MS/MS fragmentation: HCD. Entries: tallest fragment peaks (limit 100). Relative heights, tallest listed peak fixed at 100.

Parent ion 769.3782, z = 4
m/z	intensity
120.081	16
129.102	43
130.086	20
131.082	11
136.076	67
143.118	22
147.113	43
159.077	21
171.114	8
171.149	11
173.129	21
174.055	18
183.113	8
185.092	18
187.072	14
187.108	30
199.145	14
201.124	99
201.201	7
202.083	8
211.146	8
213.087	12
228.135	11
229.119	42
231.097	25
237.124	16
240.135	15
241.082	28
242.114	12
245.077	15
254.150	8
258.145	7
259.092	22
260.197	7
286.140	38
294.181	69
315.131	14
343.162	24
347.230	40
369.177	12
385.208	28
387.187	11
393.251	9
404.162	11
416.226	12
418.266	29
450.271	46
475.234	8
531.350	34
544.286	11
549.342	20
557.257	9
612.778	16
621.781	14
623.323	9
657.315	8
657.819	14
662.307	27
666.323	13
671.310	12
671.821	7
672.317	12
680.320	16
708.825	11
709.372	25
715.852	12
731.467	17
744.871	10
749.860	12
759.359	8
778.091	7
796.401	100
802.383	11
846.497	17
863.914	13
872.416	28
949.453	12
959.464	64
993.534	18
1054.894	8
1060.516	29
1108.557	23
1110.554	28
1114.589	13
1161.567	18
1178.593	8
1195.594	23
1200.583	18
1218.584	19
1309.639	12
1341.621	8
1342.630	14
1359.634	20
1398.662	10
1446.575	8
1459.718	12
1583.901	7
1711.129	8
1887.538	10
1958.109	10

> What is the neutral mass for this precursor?
Take the m/z, subtract 1.00728, multiply what remains by 4, and you get 3073.484 Da.

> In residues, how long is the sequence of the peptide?
Number of residues: 28.

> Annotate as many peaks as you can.
147.11 y1, 294.18 y2, 393.25 y3, 450.27 y4, 549.34 y5, 709.37 y6, 796.40 y7, 959.46 y8, 1060.52 y9, 1161.57 y10, 1218.58 y11, 259.09 b2, 759.36 b6, 1359.63 b12, 680.32 b12(2+), 872.42 b16(2+), 1341.62 b25(2+), 129.10 y1-18, 130.09 y1-17, 1200.58 y11-18, 657.82 y12-17(2+), 241.08 b2-18, 621.78 b11-18(2+), 671.31 b12-18(2+), 749.86 b14-17(2+), 863.91 b16-17(2+), 231.10 a2, 240.14 VGT-18 internal, 258.15 VGT internal, 286.14 GID internal, 385.21 VGID internal, 387.19 DLGT internal, 404.16 SC[Carbamidomethyl]VG internal, 120.08 imm(F), 136.08 imm(Y)

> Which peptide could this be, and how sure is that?
EEEDKKEDVGTVVGIDLGTTYSC[Carbamidomethyl]VGVFK
Posterior probability: 99%

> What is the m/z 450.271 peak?
m/z 450.271 = y4; the last 4 residues (GVFK), charge 1+.

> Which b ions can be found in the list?
b2, b6, b12, b16 and b25.